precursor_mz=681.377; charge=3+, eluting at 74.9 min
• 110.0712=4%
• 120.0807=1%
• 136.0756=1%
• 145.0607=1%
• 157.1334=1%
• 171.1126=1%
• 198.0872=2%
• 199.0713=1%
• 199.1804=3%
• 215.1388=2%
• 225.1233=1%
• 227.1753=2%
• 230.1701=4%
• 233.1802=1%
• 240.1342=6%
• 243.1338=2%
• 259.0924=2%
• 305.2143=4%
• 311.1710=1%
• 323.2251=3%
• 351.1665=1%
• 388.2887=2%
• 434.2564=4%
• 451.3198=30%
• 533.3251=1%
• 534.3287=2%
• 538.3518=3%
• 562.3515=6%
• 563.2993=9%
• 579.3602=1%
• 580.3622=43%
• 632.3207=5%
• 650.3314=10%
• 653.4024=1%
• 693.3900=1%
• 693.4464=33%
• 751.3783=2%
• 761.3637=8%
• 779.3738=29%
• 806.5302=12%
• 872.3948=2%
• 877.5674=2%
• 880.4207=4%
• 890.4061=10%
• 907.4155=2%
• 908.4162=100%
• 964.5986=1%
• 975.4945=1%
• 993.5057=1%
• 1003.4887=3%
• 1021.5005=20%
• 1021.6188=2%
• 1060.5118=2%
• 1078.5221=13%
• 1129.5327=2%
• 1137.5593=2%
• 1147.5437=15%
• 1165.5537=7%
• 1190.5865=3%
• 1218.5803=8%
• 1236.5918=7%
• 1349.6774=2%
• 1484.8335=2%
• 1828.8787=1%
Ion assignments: 451.3198 (y1); 580.3622 (y2); 693.4464 (y3); 806.5302 (y4); 877.5674 (y5); 964.5986 (y6); 1021.6188 (y7); 434.2564 (b1); 563.2993 (b2); 650.3314 (b3); 779.3738 (b4); 908.4162 (b5); 1021.5005 (b6); 1078.5221 (b7); 1165.5537 (b8); 1236.5918 (b9); 1349.6774 (b10); 562.3515 (y2-H2O); 632.3207 (b3-H2O); 761.3637 (b4-H2O); 890.4061 (b5-H2O); 1003.4887 (b6-H2O); 1060.5118 (b7-H2O); 1147.5437 (b8-H2O); 1218.5803 (b9-H2O); 751.3783 (a4); 880.4207 (a5); 993.5057 (a6); 1137.5593 (a8); 145.0607 (int. GS); 171.1126 (int. LG); 199.1804 (int. LL-CO); 215.1388 (int. EL-CO); 225.1233 (int. EL-H2O); 227.1753 (int. LL); 243.1338 (int. EL); 259.0924 (int. EE); 305.2143 (whole tag)
Sequences that fit:
- [TMTpro]-EESEELGSALLEK[TMTpro]: secure, 99%
PTMs: a TMTpro tag on the N-terminus and a TMTpro tag on K13 | Intensity explained: 89% | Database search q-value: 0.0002 | Protein match: E3 ubiquitin-protein ligase Praja-2 (Pja2, Q63364) | Residues: 227-239 | Stretches of unproven order: none

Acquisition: Material from Rattus norvegicus was analysed. Experimental condition: material: hippocampus; time: young adult (8 weeks old at start); tmt mix: ethanol gavage and water gavage rats; fraction: 13. The protease here was trypsin. MS instrument: Q Exactive HF.